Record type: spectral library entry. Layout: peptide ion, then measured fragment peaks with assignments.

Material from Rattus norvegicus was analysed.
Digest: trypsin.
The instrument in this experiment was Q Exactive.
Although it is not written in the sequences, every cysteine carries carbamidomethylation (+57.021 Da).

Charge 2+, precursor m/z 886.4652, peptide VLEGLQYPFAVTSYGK
'969.505' '100' <y9>
'185.165' '67' <a2>
'213.159' '52' <b2>
'555.274' '51' <y5>
'1132.556' '42' <y10>
'300.152' '39'
'399.223' '26' <b4>
'316.163' '24' <int. PFA>
'454.233' '22' <y4>
'654.337' '20' <y6>
'299.169' '20' <int. GLQ>
'204.135' '19' <y2>
'725.386' '18' <y7>
'1343.705' '18'
'1243.596' '16' <y11-NH3>
'367.197' '16' <y3>
'415.232' '15' <int. PFAV>
'484.314' '15'
'1260.619' '15' <y11>
'129.102' '14' <y1-H2O>
'136.075' '14' <immonium Y>
'282.181' '14'
'201.122' '13' <int. VT>
'187.070' '13' <int. EG>
'972.593' '12'
'410.205' '12'
'243.131' '12' <int. LE>
'901.541' '12'
'120.080' '12' <immonium F>
'385.246' '11'
'428.212' '11' <y8-NH3²⁺>
'242.149' '11' <int. LQ>
'282.145' '11'
'159.091' '11'
'171.112' '10' <int. GL>
'1431.728' '10'
'281.222' '10'
'1100.634' '9'
'1430.757' '9' <y13>
'245.129' '8' <int. PF>
'872.441' '8' <y8>
Reliability: 99%

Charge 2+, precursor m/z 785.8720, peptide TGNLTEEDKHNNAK
'273.120' '100' <b3>
'1185.552' '55' <y10>
'583.291' '37' <y5>
'1084.494' '33' <y9>
'446.232' '26' <y4>
'711.395' '24' <y6>
'777.360' '24' <parent-NH3²⁺>
'955.453' '20' <y8>
'159.076' '19' <b2>
'776.868' '17' <parent-H2O²⁺>
'386.202' '16' <b4>
'358.208' '15' <a4>
'826.413' '15' <y7>
'129.103' '14' <y1-H2O>
'200.139' '13' <y2-H2O>
'218.149' '12' <y2>
'535.251' '12'
'722.296' '11'
'1168.545' '11' <y10-NH3>
'649.817' '11' <y11²⁺>
'332.194' '11' <y3>
'593.281' '9' <y10²⁺>
'768.348' '9'
'1107.518' '9' <b10-H2O>
'677.294' '9' <b12²⁺>
'534.257' '9'
'147.113' '9' <y1>
'584.302' '8'
'566.276' '8' <y5-NH3>
'1039.450' '8'
'1167.525' '8' <y10-H2O>
'341.178' '8'
'452.212' '8'
'1066.499' '7' <y9-H2O>
'810.987' '7'
'231.124' '6'
'1298.661' '6'
Reliability: 99%